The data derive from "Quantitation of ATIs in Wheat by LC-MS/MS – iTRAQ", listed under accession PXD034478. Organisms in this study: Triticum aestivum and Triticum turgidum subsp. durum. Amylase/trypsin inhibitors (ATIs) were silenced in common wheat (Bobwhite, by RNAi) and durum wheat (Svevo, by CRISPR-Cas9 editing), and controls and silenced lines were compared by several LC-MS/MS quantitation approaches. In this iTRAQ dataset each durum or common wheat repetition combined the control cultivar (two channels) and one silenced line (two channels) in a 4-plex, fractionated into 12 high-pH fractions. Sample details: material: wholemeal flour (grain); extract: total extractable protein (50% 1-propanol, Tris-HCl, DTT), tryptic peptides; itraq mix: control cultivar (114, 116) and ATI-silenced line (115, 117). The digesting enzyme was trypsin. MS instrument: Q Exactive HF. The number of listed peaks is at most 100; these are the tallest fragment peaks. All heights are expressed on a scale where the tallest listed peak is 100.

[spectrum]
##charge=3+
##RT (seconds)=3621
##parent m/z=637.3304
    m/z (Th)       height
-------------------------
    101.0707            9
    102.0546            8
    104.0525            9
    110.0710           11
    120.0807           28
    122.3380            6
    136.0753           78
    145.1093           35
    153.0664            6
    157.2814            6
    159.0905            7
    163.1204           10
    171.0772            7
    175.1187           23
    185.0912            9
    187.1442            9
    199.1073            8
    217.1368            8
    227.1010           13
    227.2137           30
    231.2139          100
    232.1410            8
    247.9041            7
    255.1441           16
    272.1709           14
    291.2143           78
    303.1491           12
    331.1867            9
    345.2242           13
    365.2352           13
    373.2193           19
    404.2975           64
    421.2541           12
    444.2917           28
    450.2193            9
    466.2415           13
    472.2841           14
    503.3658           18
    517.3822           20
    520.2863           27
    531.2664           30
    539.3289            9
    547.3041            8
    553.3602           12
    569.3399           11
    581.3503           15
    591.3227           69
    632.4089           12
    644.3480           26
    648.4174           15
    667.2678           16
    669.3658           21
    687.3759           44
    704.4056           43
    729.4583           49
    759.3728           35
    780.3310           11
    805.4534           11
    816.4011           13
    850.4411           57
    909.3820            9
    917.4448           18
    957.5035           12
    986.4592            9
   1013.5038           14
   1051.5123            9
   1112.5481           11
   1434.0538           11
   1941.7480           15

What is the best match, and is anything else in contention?
(itraq4)-WAELDTGSTTIAFTPR
Estimated confidence: 0.99

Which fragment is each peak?
- 591.3227: y5
- 687.3759: y6-17
- 704.4056: y6
- 759.3728: b5
- 145.1093: cleaved tag
- 531.2664: b3
- 120.0807: immonium F
- 520.2863: y4
- 644.3480: b4
- 175.1187: y1
- 373.2193: y3
- 917.4448: b7
- 255.1441: y2-17
- 272.1709: y2
- 805.4534: y7
- 986.4592: b8-18
- 331.1867: b1
- 102.0546: immonium E
- 159.0905: immonium W
Probable co-eluting peptide: (itraq4)-DIVGSAYYVAPEVLK(itraq4), 3+, precursor 638.03. Ions: y1 291.2143, y2 404.2975, b3 472.2841, y3 503.3658, y4 632.4089, y5 729.4583, b7 850.4411, b8 1013.5038